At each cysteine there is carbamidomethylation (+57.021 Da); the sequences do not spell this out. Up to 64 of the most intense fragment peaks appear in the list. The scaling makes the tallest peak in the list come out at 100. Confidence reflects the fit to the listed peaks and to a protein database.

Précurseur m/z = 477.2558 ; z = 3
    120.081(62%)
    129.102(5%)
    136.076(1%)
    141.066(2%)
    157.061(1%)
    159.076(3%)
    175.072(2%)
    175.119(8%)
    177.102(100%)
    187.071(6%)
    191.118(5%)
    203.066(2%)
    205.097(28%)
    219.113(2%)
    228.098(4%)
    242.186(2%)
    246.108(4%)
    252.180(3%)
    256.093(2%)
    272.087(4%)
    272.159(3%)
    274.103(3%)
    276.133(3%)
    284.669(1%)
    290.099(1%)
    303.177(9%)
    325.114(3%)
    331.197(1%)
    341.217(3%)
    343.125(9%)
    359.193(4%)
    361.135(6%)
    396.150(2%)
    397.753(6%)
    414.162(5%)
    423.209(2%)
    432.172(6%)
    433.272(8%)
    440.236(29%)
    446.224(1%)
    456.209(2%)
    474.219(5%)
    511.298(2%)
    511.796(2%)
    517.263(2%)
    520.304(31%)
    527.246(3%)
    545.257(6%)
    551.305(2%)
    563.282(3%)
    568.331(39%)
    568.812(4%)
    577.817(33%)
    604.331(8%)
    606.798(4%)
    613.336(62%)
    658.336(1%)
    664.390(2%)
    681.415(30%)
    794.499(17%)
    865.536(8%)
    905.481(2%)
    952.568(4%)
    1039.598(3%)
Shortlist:
  GFADSSALIKHQR [99%]
Mods: none
Chemical formula: C62H100N20O19
Theoretical neutral mass: 1428.7474 Da
Mass error: -1.3 ppm
Matched intensity: 89%
Backbone bonds with an ion: 11 of 12
Observed mass: 1428.746 Da
Labelled peaks: 175.119 is y1 +R, 303.177 is y2 +Q, 440.236 is y3 +H, 568.331 is y4 +K, 284.669 is y4^2, 681.415 is y5 +I, 794.499 is y6 +L, 397.753 is y6^2, 865.536 is y7 +A, 433.272 is y7^2, 952.568 is y8 +S, 1039.598 is y9 +S, 520.304 is y9^2, 577.817 is y10^2 +D, 613.336 is y11^2 +A, 205.097 is b2 +GF, 276.133 is b3 +A, 423.209 is y3-NH3, 551.305 is y4-NH3, 664.390 is y5-NH3, 511.298 is y9-H2O^2, 511.796 is y9-NH3^2, 568.812 is y10-H2O^2, 604.331 is y11-H2O^2, 177.102 is a2, 141.066 is SA-H2O internal, 157.061 is SS-H2O internal, 159.076 is SA internal, 175.072 is SS internal, 187.071 is AD internal, 191.118 is FA-CO internal, 203.066 is DS internal, 219.113 is FA internal, 228.098 is SSA-H2O internal, 242.186 is IK internal, 246.108 is SSA internal, 256.093 is ADS-H2O internal, 272.087 is DSS-H2O internal, 272.159 is SAL internal, 274.103 is ADS internal, 290.099 is DSS internal, 359.193 is SSAL internal, 361.135 is ADSS internal, 120.081 is F immonium

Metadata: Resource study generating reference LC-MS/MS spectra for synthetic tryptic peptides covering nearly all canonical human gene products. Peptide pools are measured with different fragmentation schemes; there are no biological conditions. Experimental condition: run type: standard. These are HCD spectra. The peptides are synthetic standards.